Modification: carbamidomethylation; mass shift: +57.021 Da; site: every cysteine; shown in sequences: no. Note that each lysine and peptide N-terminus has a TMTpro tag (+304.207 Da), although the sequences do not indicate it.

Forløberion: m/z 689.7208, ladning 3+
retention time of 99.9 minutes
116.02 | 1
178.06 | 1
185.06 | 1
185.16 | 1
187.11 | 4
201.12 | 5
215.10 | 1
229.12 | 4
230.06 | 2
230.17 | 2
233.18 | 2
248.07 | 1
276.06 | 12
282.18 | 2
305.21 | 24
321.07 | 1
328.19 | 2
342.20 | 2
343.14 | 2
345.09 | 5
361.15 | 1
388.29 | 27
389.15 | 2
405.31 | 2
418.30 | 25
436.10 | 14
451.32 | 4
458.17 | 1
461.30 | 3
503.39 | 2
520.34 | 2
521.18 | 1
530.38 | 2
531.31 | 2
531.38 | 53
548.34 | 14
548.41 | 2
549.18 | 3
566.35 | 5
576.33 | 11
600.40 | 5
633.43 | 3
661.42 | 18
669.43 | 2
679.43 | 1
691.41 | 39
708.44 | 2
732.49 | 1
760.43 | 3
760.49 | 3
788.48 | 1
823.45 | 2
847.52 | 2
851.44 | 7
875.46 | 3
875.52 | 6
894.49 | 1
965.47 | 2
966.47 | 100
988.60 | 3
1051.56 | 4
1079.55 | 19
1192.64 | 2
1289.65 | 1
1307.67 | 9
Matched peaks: no ion series assigned
Likeliest peptide: not identified

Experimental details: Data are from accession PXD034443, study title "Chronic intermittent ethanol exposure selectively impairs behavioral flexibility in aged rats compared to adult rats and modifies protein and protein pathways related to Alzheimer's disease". Organism: Rattus norvegicus. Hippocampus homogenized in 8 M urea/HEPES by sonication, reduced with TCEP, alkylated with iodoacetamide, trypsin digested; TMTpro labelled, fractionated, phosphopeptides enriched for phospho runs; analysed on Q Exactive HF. Sample details: material: hippocampus; time: aged (70 weeks old at start); tmt mix: ethanol gavage and water gavage rats; fraction: 8. For digestion, trypsin was used. MS/MS acquired on Q Exactive HF.